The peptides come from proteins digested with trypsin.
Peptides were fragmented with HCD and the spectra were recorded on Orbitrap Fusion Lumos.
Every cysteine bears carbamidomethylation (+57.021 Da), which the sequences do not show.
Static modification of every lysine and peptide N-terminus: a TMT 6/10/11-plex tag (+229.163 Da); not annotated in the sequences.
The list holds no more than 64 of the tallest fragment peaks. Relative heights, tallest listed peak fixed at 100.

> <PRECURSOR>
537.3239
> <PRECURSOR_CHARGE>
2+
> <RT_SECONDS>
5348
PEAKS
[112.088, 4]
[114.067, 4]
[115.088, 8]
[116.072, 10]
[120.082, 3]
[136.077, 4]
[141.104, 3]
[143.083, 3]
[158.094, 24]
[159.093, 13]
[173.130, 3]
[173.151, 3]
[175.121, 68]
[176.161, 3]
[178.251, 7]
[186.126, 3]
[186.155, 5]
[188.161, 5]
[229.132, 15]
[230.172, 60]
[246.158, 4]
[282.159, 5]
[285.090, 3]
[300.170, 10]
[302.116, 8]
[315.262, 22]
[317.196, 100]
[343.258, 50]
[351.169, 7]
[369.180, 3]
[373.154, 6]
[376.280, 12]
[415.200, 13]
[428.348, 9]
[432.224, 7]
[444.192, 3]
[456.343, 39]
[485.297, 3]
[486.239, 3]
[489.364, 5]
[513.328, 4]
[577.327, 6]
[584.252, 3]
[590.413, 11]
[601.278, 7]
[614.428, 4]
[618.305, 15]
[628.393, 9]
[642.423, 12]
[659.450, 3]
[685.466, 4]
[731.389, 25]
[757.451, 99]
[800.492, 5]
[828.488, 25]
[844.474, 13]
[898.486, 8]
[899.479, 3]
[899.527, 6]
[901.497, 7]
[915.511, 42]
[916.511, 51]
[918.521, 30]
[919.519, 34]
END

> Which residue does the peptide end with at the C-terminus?
R, arginine.

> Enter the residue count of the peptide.
Length: 7 residues.

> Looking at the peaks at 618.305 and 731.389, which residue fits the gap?
The spacing of 113.084 matches leucine or isoleucine (L/I), whose residue mass is 113.084.

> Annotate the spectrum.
{"175.121": "y1", "246.158": "y2", "317.196": "y3", "432.224": "y4", "618.305": "y5", "731.389": "y6", "343.258": "b1", "456.343": "b2", "642.423": "b3", "757.451": "b4", "828.488": "b5", "899.527": "b6", "158.094": "y1-NH3", "229.132": "y2-NH3", "300.170": "y3-NH3", "415.200": "y4-NH3", "601.278": "y5-NH3", "315.262": "a1", "428.348": "a2", "614.428": "a3", "800.492": "a5", "115.088": "int AA-CO", "143.083": "int AA", "302.116": "int WD", "373.154": "int WDA", "444.192": "int WDAA", "486.239": "int IWDA", "112.088": "imm(R-NH3)", "159.093": "imm(W)", "230.172": "whole tag"}

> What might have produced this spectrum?
LIWDAAR
How sure: 99%

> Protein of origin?
Helix-turn-helix domain protein (Dhaf_4801, B8FZ44), residues 90 to 96.

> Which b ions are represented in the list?
b1, b2, b3, b4, b5 and b6.

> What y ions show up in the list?
y1, y2, y3, y4, y5 and y6.

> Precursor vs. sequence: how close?
With a calculated m/z of 537.3189, the error comes to +9.3 ppm.